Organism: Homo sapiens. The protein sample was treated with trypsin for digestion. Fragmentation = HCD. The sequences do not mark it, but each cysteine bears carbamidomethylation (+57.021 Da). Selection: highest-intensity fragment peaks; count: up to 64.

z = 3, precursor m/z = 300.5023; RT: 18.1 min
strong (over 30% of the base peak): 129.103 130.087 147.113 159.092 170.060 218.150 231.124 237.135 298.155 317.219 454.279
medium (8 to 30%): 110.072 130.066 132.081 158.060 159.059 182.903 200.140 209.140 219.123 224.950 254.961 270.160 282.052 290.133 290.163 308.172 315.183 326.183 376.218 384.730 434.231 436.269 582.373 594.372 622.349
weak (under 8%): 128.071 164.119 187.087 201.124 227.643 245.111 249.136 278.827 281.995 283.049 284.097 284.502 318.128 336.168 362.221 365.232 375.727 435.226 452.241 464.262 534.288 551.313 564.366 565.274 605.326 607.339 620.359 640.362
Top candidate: MWKHVAK (99%)
Formula: C42H66N12O8S
Calculated mass: 898.4847 Da
Precursor error: +0.4 ppm
Explained intensity: 48%
Bond coverage: 6 of 6
Source protein: Tubulinyl-Tyr carboxypeptidase 1 (VASH1, Q7L8A9)
Measured neutral mass: 898.485 Da
Fragment annotation: 110.072: imm(H), 129.103: y1-18, 130.087: y1-17, 147.113: y1, 159.092: imm(W), 200.140: y2-18, 201.124: y2-17, 218.150: y2, 227.643: y4(2+), 290.133: a2, 308.172: internal HVA, 317.219: y3, 318.128: b2, 365.232: internal KHV, 376.218: y6-17(2+), 384.730: y6(2+), 436.269: y4-18, 452.241: internal WKH, 454.279: y4, 551.313: internal WKHV, 565.274: b4-18, 582.373: y5